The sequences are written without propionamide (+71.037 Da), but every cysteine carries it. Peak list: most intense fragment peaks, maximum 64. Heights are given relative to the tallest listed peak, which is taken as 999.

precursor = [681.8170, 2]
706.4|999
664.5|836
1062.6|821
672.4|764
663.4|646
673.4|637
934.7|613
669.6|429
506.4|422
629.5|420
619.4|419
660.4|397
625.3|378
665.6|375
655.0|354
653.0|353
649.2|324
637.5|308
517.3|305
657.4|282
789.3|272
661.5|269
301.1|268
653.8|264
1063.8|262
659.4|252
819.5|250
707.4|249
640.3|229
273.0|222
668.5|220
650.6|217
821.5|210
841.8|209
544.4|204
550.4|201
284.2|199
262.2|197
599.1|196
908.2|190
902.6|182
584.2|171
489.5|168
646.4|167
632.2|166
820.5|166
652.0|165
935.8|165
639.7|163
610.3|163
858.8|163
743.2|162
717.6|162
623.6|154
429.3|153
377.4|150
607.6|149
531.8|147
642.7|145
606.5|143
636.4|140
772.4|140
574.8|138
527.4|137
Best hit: NWQDISLEDSR
Confidence: near certain
Calculated mass: 1361.6212 Da | Share of listed intensity explained: 31% | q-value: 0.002 | Protein: Large ribosomal subunit protein mL50 (MRPL50, Q8N5N7) | Protein positions: 85-95 | Organism: Homo sapiens
Peak identities:
706.4|999 [y(6)]
664.5|836 [none]
1062.6|821 [y(9)]
672.4|764 [none]
663.4|646 [none]
673.4|637 [none]
934.7|613 [y(8)]
669.6|429 [none]
506.4|422 [y(4)]
629.5|420 [none]
619.4|419 [y(5)]
660.4|397 [none]
625.3|378 [none]
665.6|375 [none]
655.0|354 [none]
653.0|353 [none]
649.2|324 [none]
637.5|308 [none]
517.3|305 [none]
657.4|282 [b(5)]
789.3|272 [none]
661.5|269 [none]
301.1|268 [none]
653.8|264 [none]
1063.8|262 [none]
659.4|252 [none]
819.5|250 [y(7)]
707.4|249 [y(6) isotope]
640.3|229 [b(5)-NH3]
273.0|222 [none]
668.5|220 [none]
650.6|217 [none]
821.5|210 [none]
841.8|209 [none]
544.4|204 [b(4)]
550.4|201 [none]
284.2|199 [b(2)-NH3]
262.2|197 [y(2)]
599.1|196 [none]
908.2|190 [none]
902.6|182 [none]
584.2|171 [none]
489.5|168 [none]
646.4|167 [none]
632.2|166 [none]
820.5|166 [y(7) isotope]
652.0|165 [none]
935.8|165 [y(8) isotope]
639.7|163 [none]
610.3|163 [none]
858.8|163 [none]
743.2|162 [none]
717.6|162 [none]
623.6|154 [none]
429.3|153 [b(3)]
377.4|150 [y(3)]
607.6|149 [none]
531.8|147 [y(9)²⁺]
642.7|145 [none]
606.5|143 [none]
636.4|140 [none]
772.4|140 [none]
574.8|138 [none]
527.4|137 [none]

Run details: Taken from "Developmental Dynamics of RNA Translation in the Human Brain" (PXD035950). This sample is of Homo sapiens origin. Proteins were subjected to digestion with trypsin. Which instrument and fragmentation? LTQ Orbitrap Velos and CID. Expect fragment mass errors of up to 0.5 m/z.